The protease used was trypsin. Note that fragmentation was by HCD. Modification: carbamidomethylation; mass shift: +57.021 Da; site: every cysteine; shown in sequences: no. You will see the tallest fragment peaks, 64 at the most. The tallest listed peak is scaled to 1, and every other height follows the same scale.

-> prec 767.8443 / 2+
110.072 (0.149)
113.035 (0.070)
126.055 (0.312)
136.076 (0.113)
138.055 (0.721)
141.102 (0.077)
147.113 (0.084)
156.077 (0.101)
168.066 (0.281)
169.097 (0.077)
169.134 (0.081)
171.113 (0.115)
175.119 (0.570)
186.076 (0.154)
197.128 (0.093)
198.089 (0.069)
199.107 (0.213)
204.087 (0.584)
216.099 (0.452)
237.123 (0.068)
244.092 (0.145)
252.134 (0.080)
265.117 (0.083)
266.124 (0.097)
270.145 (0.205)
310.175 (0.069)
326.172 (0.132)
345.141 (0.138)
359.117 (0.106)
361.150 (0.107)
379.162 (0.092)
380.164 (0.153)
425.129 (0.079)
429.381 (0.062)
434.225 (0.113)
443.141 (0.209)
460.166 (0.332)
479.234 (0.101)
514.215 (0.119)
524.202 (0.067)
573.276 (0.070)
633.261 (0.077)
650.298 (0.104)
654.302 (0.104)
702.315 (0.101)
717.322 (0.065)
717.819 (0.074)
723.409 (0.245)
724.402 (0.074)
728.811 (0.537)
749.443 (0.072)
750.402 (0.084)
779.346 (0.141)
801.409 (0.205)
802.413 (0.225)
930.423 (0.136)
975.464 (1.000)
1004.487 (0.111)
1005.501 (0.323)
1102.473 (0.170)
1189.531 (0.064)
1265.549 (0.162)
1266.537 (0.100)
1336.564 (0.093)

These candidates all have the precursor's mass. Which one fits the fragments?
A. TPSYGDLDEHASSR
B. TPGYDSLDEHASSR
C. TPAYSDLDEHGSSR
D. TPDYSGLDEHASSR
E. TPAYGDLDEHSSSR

E, i.e. TPAYGDLDEHSSSR.

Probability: 0.99
Interpreted peaks: 110.072 = immonium H, 136.076 = immonium Y, 171.113 = a2, 175.119 = y1, 199.107 = b2, 252.134 = b3-H2O, 270.145 = b3, 514.215 = y9-H2O(2+), 573.276 = y5, 633.261 = y11(2+), 702.315 = y6, 717.322 = y13(2+), 717.819 = y13(2+) iso1, 930.423 = y8, 1102.473 = y10, 1265.549 = y11, 1336.564 = y12